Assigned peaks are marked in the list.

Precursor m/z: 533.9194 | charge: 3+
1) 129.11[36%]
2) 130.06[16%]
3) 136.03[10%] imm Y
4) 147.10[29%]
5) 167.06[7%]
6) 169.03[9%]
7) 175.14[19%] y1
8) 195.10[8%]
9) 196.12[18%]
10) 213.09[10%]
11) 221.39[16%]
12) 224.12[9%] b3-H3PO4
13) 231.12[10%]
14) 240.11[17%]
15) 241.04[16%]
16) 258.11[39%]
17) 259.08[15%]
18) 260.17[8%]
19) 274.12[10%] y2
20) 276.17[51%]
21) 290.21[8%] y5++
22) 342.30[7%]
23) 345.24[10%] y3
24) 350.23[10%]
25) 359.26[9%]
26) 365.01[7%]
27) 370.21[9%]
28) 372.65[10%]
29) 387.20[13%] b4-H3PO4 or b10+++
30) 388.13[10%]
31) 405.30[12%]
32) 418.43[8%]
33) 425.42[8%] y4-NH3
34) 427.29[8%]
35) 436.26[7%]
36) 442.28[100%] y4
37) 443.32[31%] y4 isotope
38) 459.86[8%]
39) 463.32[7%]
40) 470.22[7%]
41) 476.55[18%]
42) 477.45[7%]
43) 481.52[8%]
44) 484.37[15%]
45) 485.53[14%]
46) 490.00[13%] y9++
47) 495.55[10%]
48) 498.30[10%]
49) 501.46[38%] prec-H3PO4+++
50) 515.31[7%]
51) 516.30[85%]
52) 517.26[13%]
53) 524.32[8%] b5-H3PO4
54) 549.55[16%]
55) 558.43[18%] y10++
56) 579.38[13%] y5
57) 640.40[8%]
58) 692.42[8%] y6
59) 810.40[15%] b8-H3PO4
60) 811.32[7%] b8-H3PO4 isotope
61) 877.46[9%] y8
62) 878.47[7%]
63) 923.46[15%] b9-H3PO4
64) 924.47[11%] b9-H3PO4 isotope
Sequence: GS(ph)PYHTGQLHPAVR (0.98)
Mods: phosphorylation on S2
Molecular formula: C67H103N22O22P
Theoretical neutral mass: 1598.7355 Da
Error: +0.5 ppm
Bond coverage: 9 of 13
Protein match: Receptor-type tyrosine-protein phosphatase U (Ptpru, B1AUH1)
Organism: Mus musculus

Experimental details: The material is from Mus musculus. Instrument of acquisition: Orbitrap Fusion Lumos. MS2 resolution: low (0.5 m/z tolerance).